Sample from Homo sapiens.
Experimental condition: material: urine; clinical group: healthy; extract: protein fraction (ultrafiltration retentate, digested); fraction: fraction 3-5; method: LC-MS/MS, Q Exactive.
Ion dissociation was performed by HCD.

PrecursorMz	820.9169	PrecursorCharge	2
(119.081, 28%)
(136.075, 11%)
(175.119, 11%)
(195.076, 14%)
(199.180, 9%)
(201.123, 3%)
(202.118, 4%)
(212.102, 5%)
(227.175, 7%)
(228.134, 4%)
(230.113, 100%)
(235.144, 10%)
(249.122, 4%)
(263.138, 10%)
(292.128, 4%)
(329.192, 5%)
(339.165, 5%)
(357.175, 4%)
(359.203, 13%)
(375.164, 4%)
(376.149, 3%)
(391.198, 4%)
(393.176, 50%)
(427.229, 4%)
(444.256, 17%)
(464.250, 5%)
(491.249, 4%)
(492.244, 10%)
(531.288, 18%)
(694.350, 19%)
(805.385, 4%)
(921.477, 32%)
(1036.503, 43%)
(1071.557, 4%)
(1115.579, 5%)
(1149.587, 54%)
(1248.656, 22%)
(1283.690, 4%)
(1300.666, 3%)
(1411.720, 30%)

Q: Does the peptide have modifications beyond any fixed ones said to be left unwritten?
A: No, none to report.

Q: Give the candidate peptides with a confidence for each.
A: TQYVLDVQYSPTAR
Confidence: 99%
Other possibilities: none close

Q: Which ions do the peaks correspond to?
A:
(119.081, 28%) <n/a>
(136.075, 11%) <Imm-Y>
(175.119, 11%) <y1>
(195.076, 14%) <n/a>
(199.180, 9%) <n/a>
(201.123, 3%) <n/a>
(202.118, 4%) <a2>
(212.102, 5%) <b2-18>
(227.175, 7%) <n/a>
(228.134, 4%) <int(VQ)>
(230.113, 100%) <b2>
(235.144, 10%) <int(YV-28)>
(249.122, 4%) <n/a>
(263.138, 10%) <int(YV)>
(292.128, 4%) <int(QY)>
(329.192, 5%) <y3-18>
(339.165, 5%) <n/a>
(357.175, 4%) <int(SPTA)>
(359.203, 13%) <n/a>
(375.164, 4%) <b3-18>
(376.149, 3%) <b3-17>
(391.198, 4%) <int(QYV)>
(393.176, 50%) <b3>
(427.229, 4%) <y4-17>
(444.256, 17%) <y4>
(464.250, 5%) <a4>
(491.249, 4%) <int(YVLD)>
(492.244, 10%) <b4>
(531.288, 18%) <y5>
(694.350, 19%) <y6>
(805.385, 4%) <y7-17>
(921.477, 32%) <y8>
(1036.503, 43%) <y9>
(1071.557, 4%) <n/a>
(1115.579, 5%) <n/a>
(1149.587, 54%) <y10>
(1248.656, 22%) <y11>
(1283.690, 4%) <n/a>
(1300.666, 3%) <n/a>
(1411.720, 30%) <y12>

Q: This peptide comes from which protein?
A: Cell adhesion molecule 4 (CADM4, Q8NFZ8), residues 214 to 227.

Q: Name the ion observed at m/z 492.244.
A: It is b4 at m/z 492.244: the first 4 residues (TQYV), charge 1+.

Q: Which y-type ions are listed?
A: y1, y4, y5, y6, y8, y9, y10, y11 and y12.

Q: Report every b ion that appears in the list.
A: b2, b3 and b4.